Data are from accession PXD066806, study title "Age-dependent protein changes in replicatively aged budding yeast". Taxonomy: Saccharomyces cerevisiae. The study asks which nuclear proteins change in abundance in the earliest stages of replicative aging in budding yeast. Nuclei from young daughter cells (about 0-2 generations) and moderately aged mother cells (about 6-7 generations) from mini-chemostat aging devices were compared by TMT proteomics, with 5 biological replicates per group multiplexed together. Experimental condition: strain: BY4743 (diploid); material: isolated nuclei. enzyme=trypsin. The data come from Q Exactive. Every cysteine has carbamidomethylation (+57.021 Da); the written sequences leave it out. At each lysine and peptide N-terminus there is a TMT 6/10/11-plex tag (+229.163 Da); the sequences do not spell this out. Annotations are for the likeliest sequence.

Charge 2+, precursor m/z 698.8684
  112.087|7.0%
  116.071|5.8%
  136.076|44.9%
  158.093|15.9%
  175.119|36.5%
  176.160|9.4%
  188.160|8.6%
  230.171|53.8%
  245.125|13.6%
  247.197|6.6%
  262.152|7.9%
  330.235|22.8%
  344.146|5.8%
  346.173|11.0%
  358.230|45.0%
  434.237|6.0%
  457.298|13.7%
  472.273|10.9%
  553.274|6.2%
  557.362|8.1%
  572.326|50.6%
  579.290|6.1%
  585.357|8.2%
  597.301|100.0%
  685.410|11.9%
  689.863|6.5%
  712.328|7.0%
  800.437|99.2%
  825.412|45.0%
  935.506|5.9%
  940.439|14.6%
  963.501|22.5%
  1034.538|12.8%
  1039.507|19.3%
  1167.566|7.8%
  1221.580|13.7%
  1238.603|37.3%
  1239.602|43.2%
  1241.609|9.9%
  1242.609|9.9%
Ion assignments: 175.119 [y1], 262.152 [y2], 434.237 [y4], 597.301 [y5], 712.328 [y6], 825.412 [y7], 940.439 [y8], 1039.507 [y9], 358.230 [b1], 457.298 [b2], 572.326 [b3], 685.410 [b4], 800.437 [b5], 963.501 [b6], 1034.538 [b7], 158.093 [y1-NH3], 245.125 [y2-NH3], 346.173 [y3-NH3], 579.290 [y5-H2O], 330.235 [a1], 935.506 [a6], 689.863 [p-H2O^2], 344.146 [DLD internal], 112.087 [imm(R-NH3)], 136.076 [imm(Y)], 230.171 [tag ion]
Top hit: QVDLDYATSR
ID confidence: 99%
Elemental formula: C57[13C]4H98N15[15N]O21; Error: +1.8 ppm; Bonds covered: 9 of 9; Protein match: D-3-phosphoglycerate dehydrogenase 1 (SER3, P40054); Precursor neutral mass: 1395.722 Da; Order not shown by the fragments: none